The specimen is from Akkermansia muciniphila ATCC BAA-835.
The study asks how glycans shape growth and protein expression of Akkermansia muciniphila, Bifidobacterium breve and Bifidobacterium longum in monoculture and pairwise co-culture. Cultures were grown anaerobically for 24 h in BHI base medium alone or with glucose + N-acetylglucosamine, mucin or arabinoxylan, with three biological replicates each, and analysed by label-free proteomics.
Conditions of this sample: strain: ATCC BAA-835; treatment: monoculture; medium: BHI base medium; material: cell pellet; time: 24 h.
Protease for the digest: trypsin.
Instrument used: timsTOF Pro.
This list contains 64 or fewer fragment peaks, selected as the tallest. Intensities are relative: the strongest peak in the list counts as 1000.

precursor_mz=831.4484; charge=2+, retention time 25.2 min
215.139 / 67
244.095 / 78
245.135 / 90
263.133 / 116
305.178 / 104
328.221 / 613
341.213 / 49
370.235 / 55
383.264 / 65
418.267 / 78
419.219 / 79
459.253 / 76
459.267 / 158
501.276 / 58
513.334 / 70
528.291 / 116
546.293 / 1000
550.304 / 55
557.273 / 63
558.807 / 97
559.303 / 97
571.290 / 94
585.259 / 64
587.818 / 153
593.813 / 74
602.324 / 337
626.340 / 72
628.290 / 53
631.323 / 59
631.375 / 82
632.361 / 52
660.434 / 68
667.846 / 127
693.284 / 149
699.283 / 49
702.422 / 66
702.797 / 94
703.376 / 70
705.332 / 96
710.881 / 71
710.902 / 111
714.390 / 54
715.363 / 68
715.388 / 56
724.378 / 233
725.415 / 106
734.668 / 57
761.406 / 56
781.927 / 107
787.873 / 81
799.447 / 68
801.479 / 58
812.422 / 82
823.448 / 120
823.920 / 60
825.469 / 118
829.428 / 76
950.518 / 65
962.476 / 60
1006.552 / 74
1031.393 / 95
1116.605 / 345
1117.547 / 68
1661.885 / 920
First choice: TLLMSPAM[+15.9949]VAAAALTGK
Probability correct: 0.99
PTMs: oxidation on M8
Chemical formula: C72H128N18O22S2
Calculated mass: 1660.8892 Da
Error: -4.2 ppm
Share of listed intensity explained: 59%
Order not fixed by the main ion series: T1-L2, P6-A7, T15-K17
Ion assignments: y3+ 305.178, y4+ 418.267, y7+ 631.375, y8+ 702.422, y9+ 801.479, y12+ 1116.605, y12++ 558.807, y13++ 602.324, y14++ 667.846, y15++ 724.378, b2+ 215.139, b3+ 328.221, b4+ 459.267, b5+ 546.293, b7+ 714.390, y11-H2O++ 501.276, y12-NH3++ 550.304, y13-NH3++ 593.813, y15-H2O++ 715.388, b5-H2O+ 528.291, p-CH4SO++ 799.447, p+ 1661.885, internal-PAM[+15.9949]VAA 557.273